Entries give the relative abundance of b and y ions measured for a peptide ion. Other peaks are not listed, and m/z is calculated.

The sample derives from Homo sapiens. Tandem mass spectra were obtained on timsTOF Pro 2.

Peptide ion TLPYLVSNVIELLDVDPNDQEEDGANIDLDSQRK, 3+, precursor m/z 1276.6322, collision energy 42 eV
518.30	30	y4
588.34	64	b5
608.82	66	y11++
687.41	96	b6
730.85	100	y13++
1079.98	43	y19++
1088.57	95	y9
1129.51	79	y20++
1187.03	43	y21++
1342.76	37	b12
1421.17	84	y25++
1455.85	53	b13
1620.78	93	y29++
1669.94	48	b15

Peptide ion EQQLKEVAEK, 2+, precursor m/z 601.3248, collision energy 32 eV
276.16	96	y2
347.19	83	y3
386.17	98	b3
446.26	39	y4
499.25	58	b4
575.30	66	y5
703.40	92	y6
816.48	100	y7
855.46	46	b7
926.49	44	b8
944.54	63	y8
1055.54	84	b9

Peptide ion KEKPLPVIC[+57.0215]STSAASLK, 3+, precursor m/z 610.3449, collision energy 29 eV
347.23	53	y3
386.24	56	b3
396.75	21	b7++
462.73	42	y9++
519.27	100	y10++
533.31	62	b9++
576.34	24	y6
576.83	74	b10++
596.38	66	b5
627.35	64	b11++
677.38	86	y7
693.43	13	b6
764.41	89	y8
792.50	28	b7
905.58	39	b8
924.45	33	y9
1037.53	21	y10
1065.61	14	b9

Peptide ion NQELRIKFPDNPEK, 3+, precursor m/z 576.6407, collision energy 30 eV
243.11	50	b2
350.17	55	y6++
372.15	21	b3
373.21	45	y3
423.70	42	y7++
441.76	26	b7++
487.25	17	y4
515.30	43	b8++
602.28	16	y5
621.34	32	b10++
622.34	29	y10++
641.34	26	b5
678.36	38	b11++
678.89	32	y11++
699.33	67	y6
726.88	41	b12++
743.41	100	y12++
754.42	21	b6
791.40	24	b13++
807.44	38	y13++
846.40	32	y7
882.52	18	b7
974.49	17	y8
1029.58	15	b8
1087.58	3	y9

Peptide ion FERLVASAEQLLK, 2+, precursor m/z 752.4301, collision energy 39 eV
433.22	82	b3
501.34	75	y4
546.30	44	b4
630.38	75	y5
645.37	69	b5
716.41	29	b6
803.44	100	b7
859.49	65	y8
874.48	95	b8
958.56	43	y9
1003.52	81	b9
1071.64	46	y10
1131.58	93	b10
1244.66	51	b11
1357.75	46	b12

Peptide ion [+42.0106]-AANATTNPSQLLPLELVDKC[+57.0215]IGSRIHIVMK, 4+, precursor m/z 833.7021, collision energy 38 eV
299.14	42	b3
370.17	50	b4
377.22	16	y3
471.22	13	b5
492.29	42	y8++
721.41	32	y12++
828.46	49	y14++
870.40	20	b9
949.52	38	y16++
1040.60	15	y9
1054.59	100	y18++
1167.67	24	y20++
1231.70	23	y21++
1323.75	35	y23++

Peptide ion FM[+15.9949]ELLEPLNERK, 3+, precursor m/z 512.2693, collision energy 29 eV
295.11	49	b2
378.72	100	y6++
424.15	36	b3
432.26	51	y3
443.24	61	y7++
499.79	51	y8++
537.24	63	b4
546.30	72	y4
620.85	48	y10++
650.32	35	b5
659.38	39	y5
756.44	76	y6
779.36	47	b6
885.48	23	y7
998.56	32	y8
1240.69	5	y10

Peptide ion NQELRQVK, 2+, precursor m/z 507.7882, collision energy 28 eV
243.11	67	b2
372.15	92	b3
530.34	100	y4
641.34	88	b5
643.42	71	y5
769.40	71	b6
772.47	84	y6
868.46	84	b7

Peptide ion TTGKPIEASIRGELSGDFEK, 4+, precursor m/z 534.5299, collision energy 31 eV
423.22	37	y3
595.27	38	y5
606.34	51	b12++
625.82	44	y11++
669.34	94	y12++
682.30	33	y6
704.86	89	y13++
727.40	47	b14++
769.38	100	y14++
795.39	18	y7
825.92	72	y15++
856.94	45	b17++
874.45	66	y16++
981.45	22	y9
1408.71	26	y13